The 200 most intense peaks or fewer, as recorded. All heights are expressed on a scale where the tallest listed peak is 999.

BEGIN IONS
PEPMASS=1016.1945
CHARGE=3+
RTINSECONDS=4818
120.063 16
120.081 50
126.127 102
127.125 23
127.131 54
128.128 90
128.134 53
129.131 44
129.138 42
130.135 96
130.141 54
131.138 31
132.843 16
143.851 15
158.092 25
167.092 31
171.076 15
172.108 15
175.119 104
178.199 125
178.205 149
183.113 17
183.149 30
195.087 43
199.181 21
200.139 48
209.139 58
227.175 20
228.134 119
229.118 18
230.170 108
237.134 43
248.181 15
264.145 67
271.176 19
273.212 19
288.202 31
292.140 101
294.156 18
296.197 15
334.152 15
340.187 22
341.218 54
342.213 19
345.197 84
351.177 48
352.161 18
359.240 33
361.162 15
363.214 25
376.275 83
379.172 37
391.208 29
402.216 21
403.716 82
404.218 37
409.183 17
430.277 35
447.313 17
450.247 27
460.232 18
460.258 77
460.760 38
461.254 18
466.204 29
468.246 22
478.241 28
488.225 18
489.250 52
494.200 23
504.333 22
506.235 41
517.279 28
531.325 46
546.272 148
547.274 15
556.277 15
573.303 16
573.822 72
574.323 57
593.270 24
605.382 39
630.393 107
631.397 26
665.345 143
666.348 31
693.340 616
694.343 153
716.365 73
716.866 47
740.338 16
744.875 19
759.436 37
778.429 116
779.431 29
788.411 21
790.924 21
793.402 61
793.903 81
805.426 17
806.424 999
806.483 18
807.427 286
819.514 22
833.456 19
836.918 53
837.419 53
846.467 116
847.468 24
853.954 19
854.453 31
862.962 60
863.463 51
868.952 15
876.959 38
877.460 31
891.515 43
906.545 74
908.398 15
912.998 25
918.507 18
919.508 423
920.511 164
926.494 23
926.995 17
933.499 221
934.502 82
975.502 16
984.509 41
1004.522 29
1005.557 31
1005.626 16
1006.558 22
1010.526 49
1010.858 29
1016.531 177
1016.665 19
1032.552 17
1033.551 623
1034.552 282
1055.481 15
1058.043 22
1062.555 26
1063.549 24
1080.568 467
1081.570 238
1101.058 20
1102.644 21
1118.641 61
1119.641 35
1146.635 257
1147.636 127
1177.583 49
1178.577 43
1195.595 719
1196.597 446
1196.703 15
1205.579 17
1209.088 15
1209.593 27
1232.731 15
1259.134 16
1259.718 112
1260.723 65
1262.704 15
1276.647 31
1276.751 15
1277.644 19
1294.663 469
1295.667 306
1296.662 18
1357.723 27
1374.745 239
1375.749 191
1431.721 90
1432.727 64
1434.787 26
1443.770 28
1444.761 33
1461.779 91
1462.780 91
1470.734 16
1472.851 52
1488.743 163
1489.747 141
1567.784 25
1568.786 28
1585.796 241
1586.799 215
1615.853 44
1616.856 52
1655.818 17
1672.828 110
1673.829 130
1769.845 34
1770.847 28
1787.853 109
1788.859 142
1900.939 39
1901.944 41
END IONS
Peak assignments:
- immonium F, 120.08
- reporter ion, 126.13
- reporter ion, 127.13
- reporter ion, 127.13
- reporter ion, 128.13
- reporter ion, 128.13
- reporter ion, 129.13
- reporter ion, 129.14
- reporter ion, 130.14
- reporter ion, 130.14
- reporter ion, 131.14
- y1-NH3, 158.09
- internal-GH-CO, 167.09
- y1, 175.12
- internal-GH, 195.09
- internal-LI-CO, 199.18
- internal-IN-CO, 200.14
- internal-HV-CO, 209.14
- internal-LI, 227.18
- internal-IN, 228.13
- internal-ID, 229.12
- whole tag, 230.17
- internal-HV, 237.13
- y2-NH3, 271.18
- y2, 288.20
- internal-PGH, 292.14
- internal-GHV, 294.16
- internal-LIN, 341.22
- y3-NH3, 342.21
- b1, 345.20
- internal-HVD, 352.16
- y3, 359.24
- internal-SPGH, 379.17
- internal-PGHV, 391.21
- b2, 402.22
- internal-GHVD, 409.18
- y4, 430.28
- a3, 461.25
- b3, 489.25
- internal-PGHVD, 506.24
- y5, 531.33
- b4, 546.27
- b4 iso1, 547.27
- y6, 630.39
- y6 iso1, 631.40
- a5, 665.35
- a5 iso1, 666.35
- b5, 693.34
- b5 iso1, 694.34
- y13²⁺, 716.37
- y13²⁺ iso1, 716.87
- y14²⁺, 744.88
- y7, 759.44
- a6, 778.43
- a6 iso1, 779.43
- b6-H2O, 788.41
- y15²⁺, 793.40
- y15²⁺ iso1, 793.90
- b6, 806.42
- b6 iso1, 807.43
- y16²⁺, 836.92
- y16²⁺ iso1, 837.42
- y8, 846.47
- y8 iso1, 847.47
- b15²⁺, 876.96
- b15²⁺ iso1, 877.46
- a7, 891.52
- b7, 919.51
- b7 iso1, 920.51
- b16²⁺, 926.49
- b16²⁺ iso1, 927.00
- y9, 933.50
- y9 iso1, 934.50
- b17-NH3²⁺, 975.50
- a8, 1005.56
- a8 iso1, 1006.56
- prec-NH3³⁺, 1010.53
- prec-NH3³⁺ iso1, 1010.86
- b8, 1033.55
- b8 iso1, 1034.55
- y10-H2O, 1062.56
- y10, 1080.57
- y10 iso1, 1081.57
- b19²⁺, 1101.06
- a9, 1118.64
- a9 iso1, 1119.64
- b9, 1146.64
- b9 iso1, 1147.64
- y11-H2O, 1177.58
- y11-H2O iso1, 1178.58
- y11, 1195.60
- y11 iso1, 1196.60
- b21²⁺, 1209.09
- b21²⁺ iso1, 1209.59
- b10, 1259.72
- b10 iso1, 1260.72
- y12-H2O, 1276.65
- y12-H2O iso1, 1277.64
- y12, 1294.66
- y12 iso1, 1295.67
- y12 iso2, 1296.66
- b11-NH3, 1357.72
- b11, 1374.75
- b11 iso1, 1375.75
- y13, 1431.72
- y13 iso1, 1432.73
- b12-H2O, 1443.77
- b12-NH3, 1444.76
- b12, 1461.78
- b12 iso1, 1462.78
- y14-H2O, 1470.73
- y14, 1488.74
- y14 iso1, 1489.75
- y15-H2O, 1567.78
- y15-H2O iso1, 1568.79
- y15, 1585.80
- y15 iso1, 1586.80
- b14, 1615.85
- b14 iso1, 1616.86
- y16, 1672.83
- y16 iso1, 1673.83
- y17-H2O, 1769.85
- y17-H2O iso1, 1770.85
- y17, 1787.85
- y17 iso1, 1788.86
- y18, 1900.94
- y18 iso1, 1901.94
Leading candidate: [TMT6plex]-DGSGFLINLIDSPGHVDFSSEVTAALR
Chance of being right: 99%
Modifications: a TMT 6/10/11-plex tag on the N-terminus
Molecular formula: C132[13C]4H213N34[15N]O44
Precursor mass error: +0.2 ppm
Bond coverage: 26 of 26
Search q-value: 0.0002
Organism: Mus musculus
Order not fixed by the main ion series: none

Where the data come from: organism=Mus musculus. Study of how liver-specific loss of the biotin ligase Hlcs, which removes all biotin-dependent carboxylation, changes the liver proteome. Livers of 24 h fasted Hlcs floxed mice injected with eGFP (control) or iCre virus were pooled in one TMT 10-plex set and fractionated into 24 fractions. Conditions of this sample: run type: fraction series; material: liver; genotype: Hlcs floxed; time: 24 h fasted; tmt mix: eGFP-injected control and iCre-injected Hlcs liver knockout; fraction: 7. The protein sample was treated with trypsin for digestion. Peptides were fragmented with HCD and the spectra were recorded on Orbitrap Fusion Lumos.